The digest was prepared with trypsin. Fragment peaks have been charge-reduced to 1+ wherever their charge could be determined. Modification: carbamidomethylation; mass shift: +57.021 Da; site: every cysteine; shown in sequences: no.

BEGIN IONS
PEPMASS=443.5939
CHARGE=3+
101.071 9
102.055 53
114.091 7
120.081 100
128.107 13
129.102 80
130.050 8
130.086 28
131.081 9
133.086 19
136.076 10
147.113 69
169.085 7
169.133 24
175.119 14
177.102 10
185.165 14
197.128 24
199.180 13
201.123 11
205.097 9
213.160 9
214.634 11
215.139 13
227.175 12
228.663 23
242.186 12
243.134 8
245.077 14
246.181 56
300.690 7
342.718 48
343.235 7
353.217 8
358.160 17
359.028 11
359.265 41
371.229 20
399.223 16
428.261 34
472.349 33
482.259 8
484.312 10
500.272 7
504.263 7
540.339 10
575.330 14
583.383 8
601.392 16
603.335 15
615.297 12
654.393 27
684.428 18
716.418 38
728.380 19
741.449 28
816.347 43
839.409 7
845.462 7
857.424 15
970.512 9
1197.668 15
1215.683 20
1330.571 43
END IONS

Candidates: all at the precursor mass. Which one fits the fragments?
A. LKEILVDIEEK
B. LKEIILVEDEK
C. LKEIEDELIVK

C fits best.

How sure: 99%
Peak assignments: 129.10: y1-H2O; 147.11: y1; 246.18: y2; 102.06: Imm-E; 359.27: y3; 716.42: y6; 472.35: y4; 130.09: y1-NH3; 1215.68: y10; 371.23: b3; 728.38: b6; 358.16: internal IED; 601.39: y5; 857.42: b7; 1197.67: y10-H2O; 242.19: b2; 484.31: b4; 970.51: b8; 353.22: b3-H2O; 583.38: y5-H2O; 845.46: y7; 343.24: a3; 500.27: internal KEIE; 839.41: b7-H2O